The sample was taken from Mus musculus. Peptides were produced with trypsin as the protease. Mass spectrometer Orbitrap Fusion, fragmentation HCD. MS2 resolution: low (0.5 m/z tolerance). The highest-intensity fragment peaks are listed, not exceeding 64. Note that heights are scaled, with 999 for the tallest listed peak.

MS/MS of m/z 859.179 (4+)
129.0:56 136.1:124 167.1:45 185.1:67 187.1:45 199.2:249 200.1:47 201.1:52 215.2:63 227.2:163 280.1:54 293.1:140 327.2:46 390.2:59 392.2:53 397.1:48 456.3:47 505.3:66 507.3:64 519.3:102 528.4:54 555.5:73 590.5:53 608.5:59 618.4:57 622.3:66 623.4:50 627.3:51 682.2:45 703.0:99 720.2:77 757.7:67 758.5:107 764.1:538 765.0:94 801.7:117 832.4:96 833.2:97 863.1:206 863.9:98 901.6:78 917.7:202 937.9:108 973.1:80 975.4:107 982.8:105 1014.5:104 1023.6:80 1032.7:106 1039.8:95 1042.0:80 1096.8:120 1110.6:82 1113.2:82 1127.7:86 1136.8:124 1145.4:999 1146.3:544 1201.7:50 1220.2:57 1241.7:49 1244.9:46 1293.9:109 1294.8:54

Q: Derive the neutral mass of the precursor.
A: 3432.687 Da, found by subtracting 1.00728 from the m/z and multiplying the difference by 4.

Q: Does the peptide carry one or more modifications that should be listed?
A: No reportable modification.

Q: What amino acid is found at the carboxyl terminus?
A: Lysine, symbol K.

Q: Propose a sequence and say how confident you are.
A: IIYEVDDPSLPNDEGITALHNAVCAGHTEIVK
Match probability: 0.99

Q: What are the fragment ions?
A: {"y1-H2O": 129.0, "immonium Y": 136.1, "a2": 199.2, "b2": 227.2, "b3": 390.2, "y7++": 392.2, "b4": 519.3, "b5": 618.4, "y22+++": 764.1, "y23+++": 801.7, "y16++": 832.4, "y25+++": 863.1, "y18++": 917.7, "b9-H2O": 1014.5, "b9": 1032.7, "y20++": 1039.8, "y11-NH3": 1110.6, "y11": 1127.7, "b10 or y22++": 1145.4, "y23++": 1201.7, "y12": 1241.7, "y25++": 1293.9}

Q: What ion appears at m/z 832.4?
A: What appears at m/z 832.4 is y16++, namely the last 16 residues (TALHNAVCAGHTEIVK), charge 2+.

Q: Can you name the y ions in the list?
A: y7, y11, y12, y16, y18, y20, y22, y23 and y25.

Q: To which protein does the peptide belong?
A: Apoptosis-stimulating of p53 protein 2 (Tp53bp2, Q8CG79), residues 945 to 976 (not unique: other genes encoding it, 1).